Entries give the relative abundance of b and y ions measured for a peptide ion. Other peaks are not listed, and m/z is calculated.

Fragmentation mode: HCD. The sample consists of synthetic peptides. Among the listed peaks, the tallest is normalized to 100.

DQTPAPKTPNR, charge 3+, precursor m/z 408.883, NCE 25
175.12/2.71 <y1>
193.61/3.66 <y3^2>
244.09/32.79 <b2>
244.13/3.98 <y4^2>
289.16/0.84 <y2>
308.18/3.34 <y5^2>
345.14/8.03 <b3>
356.71/57.52 <y6^2>
386.21/21.81 <y3>
392.23/18.30 <y7^2>
440.75/74.22 <y8^2>
487.26/16.33 <y4>
491.28/100.00 <y9^2>
555.31/1.34 <y10^2>
615.36/4.20 <y5>
712.41/27.66 <y6>
783.45/4.88 <y7>
880.50/0.39 <y8>

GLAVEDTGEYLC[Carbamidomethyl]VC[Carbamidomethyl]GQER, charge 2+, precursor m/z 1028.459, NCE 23
171.11/4.59 <b2>
175.12/10.69 <y1>
242.15/24.01 <b3>
304.16/12.54 <y2>
341.22/18.46 <b4>
432.22/2.29 <y3>
470.26/16.38 <b5>
489.24/31.96 <y4>
585.29/14.67 <b6>
649.27/65.23 <y5>
686.34/23.16 <b7>
743.36/10.45 <b8>
748.34/31.20 <y6>
858.35/11.30 <y14^2>
872.40/27.44 <b9>
907.89/19.92 <y15^2>
908.37/100.00 <y7>
943.41/11.77 <y16^2>
1021.46/49.34 <y8>
1035.46/30.13 <b10>
1148.55/33.96 <b11>
1184.52/45.65 <y9>
1308.58/9.71 <b12>
1313.56/10.38 <y10>
1370.58/26.00 <y11>
1407.65/15.89 <b13>
1471.63/14.69 <y12>
1567.68/4.02 <b14>
1586.66/11.85 <y13>
1715.70/4.82 <y14>

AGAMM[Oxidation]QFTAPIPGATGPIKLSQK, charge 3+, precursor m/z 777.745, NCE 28
129.07/1.39 <b2>
147.11/4.78 <y1>
200.10/6.26 <b3>
331.14/4.39 <b4>
362.20/5.26 <y3>
407.26/2.66 <y7^2>
478.18/5.78 <b5>
486.30/2.60 <y9^2>
598.85/100.00 <y12^2>
606.24/5.31 <b6>
703.92/25.90 <y14^2>
739.44/11.76 <y15^2>
753.31/4.57 <b7>
789.96/18.80 <y16^2>
813.52/5.24 <y7>
854.35/5.10 <b8>
863.50/15.36 <y17^2>
870.54/7.15 <y8>
925.39/21.01 <b9>
971.59/6.41 <y9>
1001.05/9.60 <y19^2>
1099.65/6.21 <y11>
1135.53/12.16 <b11>
1196.70/33.47 <y12>